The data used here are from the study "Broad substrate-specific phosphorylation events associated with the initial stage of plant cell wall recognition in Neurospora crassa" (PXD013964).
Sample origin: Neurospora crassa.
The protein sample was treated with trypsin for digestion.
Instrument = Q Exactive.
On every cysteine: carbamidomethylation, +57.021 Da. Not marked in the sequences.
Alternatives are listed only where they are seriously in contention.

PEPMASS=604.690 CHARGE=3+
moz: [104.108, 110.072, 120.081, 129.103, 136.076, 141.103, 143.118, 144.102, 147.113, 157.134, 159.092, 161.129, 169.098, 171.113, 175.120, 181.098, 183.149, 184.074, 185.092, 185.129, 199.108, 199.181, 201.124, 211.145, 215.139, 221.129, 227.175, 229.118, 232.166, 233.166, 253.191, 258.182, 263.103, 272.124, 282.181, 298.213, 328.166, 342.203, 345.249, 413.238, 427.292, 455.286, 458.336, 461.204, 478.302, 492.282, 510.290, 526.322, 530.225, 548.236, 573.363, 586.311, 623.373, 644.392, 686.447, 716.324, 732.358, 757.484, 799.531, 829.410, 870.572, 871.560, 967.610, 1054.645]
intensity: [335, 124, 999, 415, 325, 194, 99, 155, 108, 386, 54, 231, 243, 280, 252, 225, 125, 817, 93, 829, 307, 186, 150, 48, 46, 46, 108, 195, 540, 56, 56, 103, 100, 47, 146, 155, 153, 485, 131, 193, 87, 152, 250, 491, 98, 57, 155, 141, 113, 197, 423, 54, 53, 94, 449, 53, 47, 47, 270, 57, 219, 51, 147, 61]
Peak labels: no assignments
Call: no reliable match
Precursor neutral mass: 1811.048 Da